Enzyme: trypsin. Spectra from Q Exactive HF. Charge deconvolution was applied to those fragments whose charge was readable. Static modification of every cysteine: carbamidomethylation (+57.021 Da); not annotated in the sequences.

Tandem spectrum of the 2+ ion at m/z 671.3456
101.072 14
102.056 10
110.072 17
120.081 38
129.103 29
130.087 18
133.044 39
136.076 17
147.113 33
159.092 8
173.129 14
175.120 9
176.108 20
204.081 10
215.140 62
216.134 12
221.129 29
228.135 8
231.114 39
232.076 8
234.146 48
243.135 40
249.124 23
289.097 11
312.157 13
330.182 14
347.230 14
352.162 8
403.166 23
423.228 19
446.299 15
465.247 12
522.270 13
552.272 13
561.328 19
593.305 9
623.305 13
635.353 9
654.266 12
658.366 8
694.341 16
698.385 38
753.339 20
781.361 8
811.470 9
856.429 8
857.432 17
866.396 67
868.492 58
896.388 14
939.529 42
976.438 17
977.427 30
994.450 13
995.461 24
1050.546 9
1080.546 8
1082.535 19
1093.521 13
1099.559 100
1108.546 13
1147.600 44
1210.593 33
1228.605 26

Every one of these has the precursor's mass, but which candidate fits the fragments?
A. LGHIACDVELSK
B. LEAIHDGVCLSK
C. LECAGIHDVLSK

C = LECAGIHDVLSK.

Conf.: very strong
Ions assigned: 102.056 = imm E; 110.072 = imm H; 129.103 = y1-H2O; 130.087 = y1-NH3; 133.044 = imm C(cam); 147.113 = y1; 204.081 = int CA-CO; 215.140 = a2; 216.134 = y2-H2O; 232.076 = int CA; 234.146 = y2; 243.135 = b2; 289.097 = int CAG; 347.230 = y3; 352.162 = int HDV; 403.166 = b3; 446.299 = y4; 465.247 = int IHDV; 561.328 = y5; 698.385 = y6; 811.470 = y7; 868.492 = y8; 896.388 = b8; 939.529 = y9; 995.461 = b9; 1082.535 = y10-NH3; 1099.559 = y10; 1108.546 = b10; 1210.593 = y11-H2O; 1228.605 = y11